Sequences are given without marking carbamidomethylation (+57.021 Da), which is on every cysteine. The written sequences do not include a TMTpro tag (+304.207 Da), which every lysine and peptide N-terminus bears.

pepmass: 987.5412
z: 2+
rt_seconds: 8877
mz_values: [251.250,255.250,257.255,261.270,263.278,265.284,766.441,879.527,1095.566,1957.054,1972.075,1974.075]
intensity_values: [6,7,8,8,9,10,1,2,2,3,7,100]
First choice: NIFSIPYFQQTGVR - uncertain
Measured neutral mass: 1973.068 Da
Assignments: 766.441 is b(4) | 879.527 is b(5) | 1095.566 is y(9) | 1974.075 is p

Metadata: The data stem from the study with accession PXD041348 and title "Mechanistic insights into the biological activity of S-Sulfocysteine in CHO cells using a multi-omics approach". Sample source (organism): Cricetulus griseus. Sample details: run type: fraction series; strain: CHO-K1 GS; material: cells; extract: tryptic peptides, high pH reversed-phase fraction; fraction: fraction 4. The digest was prepared with trypsin. Instrument used: timsTOF Pro.